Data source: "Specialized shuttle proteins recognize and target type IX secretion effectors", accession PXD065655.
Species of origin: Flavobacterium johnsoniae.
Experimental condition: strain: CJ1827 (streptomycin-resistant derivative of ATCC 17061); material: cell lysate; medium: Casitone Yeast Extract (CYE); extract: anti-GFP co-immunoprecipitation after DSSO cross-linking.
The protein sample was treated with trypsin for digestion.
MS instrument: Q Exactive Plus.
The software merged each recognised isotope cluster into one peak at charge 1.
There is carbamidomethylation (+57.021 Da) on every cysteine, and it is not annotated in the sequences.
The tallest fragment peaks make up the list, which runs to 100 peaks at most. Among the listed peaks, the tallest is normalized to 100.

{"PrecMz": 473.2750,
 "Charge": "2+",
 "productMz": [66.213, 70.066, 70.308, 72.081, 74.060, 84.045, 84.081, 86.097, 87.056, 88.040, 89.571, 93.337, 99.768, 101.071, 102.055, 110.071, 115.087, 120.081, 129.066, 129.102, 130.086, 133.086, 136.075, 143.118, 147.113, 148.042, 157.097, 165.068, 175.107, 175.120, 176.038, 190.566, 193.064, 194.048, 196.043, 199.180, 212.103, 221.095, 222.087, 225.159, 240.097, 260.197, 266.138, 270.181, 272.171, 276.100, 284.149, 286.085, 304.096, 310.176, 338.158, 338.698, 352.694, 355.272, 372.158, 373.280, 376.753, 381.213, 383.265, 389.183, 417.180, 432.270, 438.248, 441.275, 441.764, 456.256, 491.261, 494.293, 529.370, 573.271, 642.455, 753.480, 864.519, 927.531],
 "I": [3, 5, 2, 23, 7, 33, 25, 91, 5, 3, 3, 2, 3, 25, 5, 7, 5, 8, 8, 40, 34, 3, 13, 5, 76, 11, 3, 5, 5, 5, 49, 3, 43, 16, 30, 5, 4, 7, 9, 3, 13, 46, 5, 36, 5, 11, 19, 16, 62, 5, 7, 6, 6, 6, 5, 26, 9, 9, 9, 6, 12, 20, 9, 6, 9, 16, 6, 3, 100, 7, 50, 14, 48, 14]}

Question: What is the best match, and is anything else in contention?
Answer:
1. (fo)-M(ox)QLGVLLK [0.90]

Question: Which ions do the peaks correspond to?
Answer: y5 = 529.370 | Imm-L/I = 86.097 | y1 = 147.113 | b2 = 304.096 | y6 = 642.455 | b1 = 176.038 | y2 = 260.197 | y1-18 = 129.102 | int(LGV) = 270.181 | y1-17 = 130.086 | Imm-Q-17 = 84.045 | y3 = 373.280 | Imm-K-17 = 84.081 | Imm-Q = 101.071 | Imm-V = 72.081 | b2-18 = 286.085 | y7-17 = 753.480 | b2-64 = 240.097 | b3 = 417.180 | a2 = 276.100 | a1 = 148.042 | int(LGVL) = 383.265 | b5 = 573.271 | a3 = 389.183 | p-64^2+ = 441.275 | y3-18 = 355.272 | int(GV) = 157.097

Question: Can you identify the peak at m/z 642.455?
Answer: m/z: 642.455 | Ion: y6 | Description: the last 6 residues (LGVLLK), charge 1+

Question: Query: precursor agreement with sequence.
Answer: The mass error is -1.1 ppm, as the calculated m/z is 473.2755.